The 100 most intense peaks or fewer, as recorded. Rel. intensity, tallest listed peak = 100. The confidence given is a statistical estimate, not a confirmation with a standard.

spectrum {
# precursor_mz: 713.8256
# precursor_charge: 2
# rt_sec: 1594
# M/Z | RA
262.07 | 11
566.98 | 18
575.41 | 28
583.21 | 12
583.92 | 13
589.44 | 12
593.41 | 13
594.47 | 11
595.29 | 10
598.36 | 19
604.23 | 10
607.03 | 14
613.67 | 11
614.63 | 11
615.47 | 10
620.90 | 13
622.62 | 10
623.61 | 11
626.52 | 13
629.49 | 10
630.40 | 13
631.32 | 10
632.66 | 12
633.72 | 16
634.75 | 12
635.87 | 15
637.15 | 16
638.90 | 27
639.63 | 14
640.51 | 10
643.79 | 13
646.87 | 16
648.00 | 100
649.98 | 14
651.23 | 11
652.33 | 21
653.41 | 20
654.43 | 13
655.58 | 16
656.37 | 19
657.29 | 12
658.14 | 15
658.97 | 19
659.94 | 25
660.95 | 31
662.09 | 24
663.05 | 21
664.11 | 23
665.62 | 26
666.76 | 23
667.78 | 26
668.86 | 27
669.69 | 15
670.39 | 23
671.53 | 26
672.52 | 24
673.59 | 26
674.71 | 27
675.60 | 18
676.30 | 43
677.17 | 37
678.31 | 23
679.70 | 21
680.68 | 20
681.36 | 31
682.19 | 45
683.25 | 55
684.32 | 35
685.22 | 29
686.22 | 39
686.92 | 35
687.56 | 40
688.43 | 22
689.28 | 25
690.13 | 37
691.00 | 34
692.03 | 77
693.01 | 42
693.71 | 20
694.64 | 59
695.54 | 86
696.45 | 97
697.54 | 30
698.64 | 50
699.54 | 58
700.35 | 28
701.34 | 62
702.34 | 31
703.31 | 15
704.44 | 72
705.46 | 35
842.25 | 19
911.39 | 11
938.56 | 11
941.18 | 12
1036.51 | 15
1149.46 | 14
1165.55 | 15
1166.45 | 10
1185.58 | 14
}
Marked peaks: 262.07: y3 | 648.00: y6 or b12^2+ | 842.25: y8 | 1036.51: b10 | 1165.55: b11 | 1166.45: b11 isotope
First choice: GVEVTVGHEQEEGG
Confidence: high, 99%
Formula: C58H91N17O25 | Monoisotopic mass: 1425.6372 Da | Precursor error: -0.4 ppm | Matched intensity: 7% | Bond coverage: 3 of 13 | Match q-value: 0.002 | Neutral mass: 1425.637 Da | Specificity: one end was not made by the enzyme

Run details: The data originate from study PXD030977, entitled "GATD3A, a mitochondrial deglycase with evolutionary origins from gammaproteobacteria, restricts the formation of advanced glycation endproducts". Material from Mus musculus was analysed. Conditions of this sample: strain: C57BL/6J; material: heart left ventricle mitochondria; genotype: Gatd3a FLAG knock-in (homozygous); extract: anti-FLAG co-immunoprecipitation of GATD3A. Protein digestion was performed with trypsin. The fragmentation method was CID, and the measurements were made on Orbitrap Fusion Lumos. Fragments were measured at unit resolution, so match them within 0.5 m/z.